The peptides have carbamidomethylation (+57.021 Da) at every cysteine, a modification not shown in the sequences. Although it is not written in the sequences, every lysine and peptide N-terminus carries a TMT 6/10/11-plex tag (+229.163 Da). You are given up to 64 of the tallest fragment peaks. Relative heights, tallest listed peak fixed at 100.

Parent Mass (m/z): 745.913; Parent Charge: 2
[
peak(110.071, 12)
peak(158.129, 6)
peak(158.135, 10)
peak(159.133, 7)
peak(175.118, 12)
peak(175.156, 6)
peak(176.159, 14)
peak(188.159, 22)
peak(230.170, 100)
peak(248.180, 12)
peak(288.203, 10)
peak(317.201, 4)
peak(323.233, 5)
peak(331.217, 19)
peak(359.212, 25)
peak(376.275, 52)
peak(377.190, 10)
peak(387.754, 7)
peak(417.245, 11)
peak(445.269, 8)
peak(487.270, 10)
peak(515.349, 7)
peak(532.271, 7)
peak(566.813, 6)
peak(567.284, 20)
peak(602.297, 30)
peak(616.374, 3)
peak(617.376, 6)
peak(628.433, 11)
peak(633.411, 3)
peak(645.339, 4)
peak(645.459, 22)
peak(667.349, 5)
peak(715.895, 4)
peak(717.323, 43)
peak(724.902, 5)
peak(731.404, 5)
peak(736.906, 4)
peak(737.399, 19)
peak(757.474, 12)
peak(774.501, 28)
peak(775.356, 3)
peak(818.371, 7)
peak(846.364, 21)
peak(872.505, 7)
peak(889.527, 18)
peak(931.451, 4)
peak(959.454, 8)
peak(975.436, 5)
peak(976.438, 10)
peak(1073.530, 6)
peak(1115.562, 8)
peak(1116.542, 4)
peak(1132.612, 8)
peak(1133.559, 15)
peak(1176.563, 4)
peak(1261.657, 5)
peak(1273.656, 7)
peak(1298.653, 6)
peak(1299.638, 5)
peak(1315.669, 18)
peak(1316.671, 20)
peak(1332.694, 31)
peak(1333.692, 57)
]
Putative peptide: EQDDELRK [near certain, 99%]
Mods: only the fixed ones
Chemical formula: C57[13C]8H109N15[15N]2O22
Monoisotopic mass: 1489.8142 Da
Explained intensity: 54%
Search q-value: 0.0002
Taxon: Homo sapiens
Precursor neutral mass: 1489.811 Da
Assigned peaks: [(376.275, "y1"), (645.459, "y3"), (774.501, "y4"), (387.754, "y4^2"), (889.527, "y5"), (445.269, "y5^2"), (1132.612, "y7"), (566.813, "y7^2"), (359.212, "b1"), (487.270, "b2"), (602.297, "b3"), (717.323, "b4"), (846.364, "b5"), (959.454, "b6"), (515.349, "y2-17"), (628.433, "y3-17"), (757.474, "y4-17"), (872.505, "y5-17"), (331.217, "a1"), (818.371, "a5"), (931.451, "a6"), (736.906, "precursor-18^2"), (737.399, "precursor-17^2"), (230.170, "cleaved tag")]

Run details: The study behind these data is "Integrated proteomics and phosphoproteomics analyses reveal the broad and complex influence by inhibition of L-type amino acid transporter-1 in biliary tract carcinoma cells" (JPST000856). This sample is of Homo sapiens origin. The sample: strain: KKU-213; material: biliary tract cancer cells; extract: whole proteome. Digestion was done with trypsin. Acquisition instrument: Q Exactive.